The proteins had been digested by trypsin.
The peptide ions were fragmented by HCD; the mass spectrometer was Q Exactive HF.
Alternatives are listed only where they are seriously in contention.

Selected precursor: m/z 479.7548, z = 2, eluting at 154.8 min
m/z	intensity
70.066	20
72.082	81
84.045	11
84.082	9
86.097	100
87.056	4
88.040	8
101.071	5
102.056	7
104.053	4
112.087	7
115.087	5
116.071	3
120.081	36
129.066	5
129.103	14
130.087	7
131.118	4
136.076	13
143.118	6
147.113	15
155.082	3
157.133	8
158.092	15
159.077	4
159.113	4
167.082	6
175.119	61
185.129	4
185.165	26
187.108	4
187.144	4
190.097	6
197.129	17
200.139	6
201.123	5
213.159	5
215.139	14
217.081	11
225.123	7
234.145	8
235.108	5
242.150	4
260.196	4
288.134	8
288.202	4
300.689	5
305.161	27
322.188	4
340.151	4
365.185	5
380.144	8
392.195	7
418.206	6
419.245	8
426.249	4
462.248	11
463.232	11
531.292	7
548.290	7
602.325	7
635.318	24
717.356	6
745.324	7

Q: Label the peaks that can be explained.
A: 175.119 -> y1 | 288.202 -> y2 | 419.245 -> y3 | 548.290 -> y4 | 635.318 -> y5 | 225.123 -> b2 | 158.092 -> y1-NH3 | 717.356 -> y6-NH3 | 84.045 -> a1 | 197.129 -> a2 | 159.113 -> internal VS-CO | 185.165 -> internal IV-CO | 187.108 -> internal VS | 213.159 -> internal IV | 217.081 -> internal SE | 72.082 -> imm V | 86.097 -> imm L/I | 101.071 -> imm Q | 102.056 -> imm E | 104.053 -> imm M | 112.087 -> imm R-NH3

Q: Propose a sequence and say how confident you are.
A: (-17.03)-QIVSEMLR
How sure: very strong

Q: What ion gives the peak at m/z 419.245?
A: The signal at m/z 419.245 is annotated y3: the last 3 residues (MLR), charge 1+.

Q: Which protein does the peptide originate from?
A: AP-2 complex subunit alpha (AP2A1, A0ABI7ZEH1), residues 404 to 411.